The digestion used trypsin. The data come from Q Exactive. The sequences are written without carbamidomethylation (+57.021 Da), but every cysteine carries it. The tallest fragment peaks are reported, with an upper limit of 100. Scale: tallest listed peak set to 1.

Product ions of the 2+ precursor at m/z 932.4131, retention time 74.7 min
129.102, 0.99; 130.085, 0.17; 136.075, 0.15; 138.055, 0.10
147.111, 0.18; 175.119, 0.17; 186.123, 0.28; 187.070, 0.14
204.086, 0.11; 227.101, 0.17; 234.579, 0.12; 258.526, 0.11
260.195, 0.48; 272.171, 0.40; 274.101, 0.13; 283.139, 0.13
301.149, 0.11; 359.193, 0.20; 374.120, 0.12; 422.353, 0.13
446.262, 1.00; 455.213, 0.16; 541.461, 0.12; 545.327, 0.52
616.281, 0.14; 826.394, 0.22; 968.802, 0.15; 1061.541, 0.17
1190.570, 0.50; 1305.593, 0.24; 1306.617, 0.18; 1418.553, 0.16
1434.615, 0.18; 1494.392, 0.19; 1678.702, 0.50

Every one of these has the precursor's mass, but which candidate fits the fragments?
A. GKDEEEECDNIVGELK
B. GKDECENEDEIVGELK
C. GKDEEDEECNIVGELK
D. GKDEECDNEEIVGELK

Candidate C: GKDEEDEECNIVGELK. For the b and y ions, the match counts are 10 for A, 9 for B, 12 for C and 10 for D.

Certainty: 0.99
Ions assigned: y_4 (446.262), y_1-H2O (129.102), y_5 (545.327), y_10 (1190.570), y_14 (1678.702), y_2 (260.195), b_2 (186.123), y_11 (1305.593), y_12 (1434.615), y_1 (147.111), y_1-NH3 (130.085), y_9 (1061.541), b_12 (1418.553), int(GE) (187.070), b_3-H2O (283.139), int(DEE) (374.120), b_3 (301.149)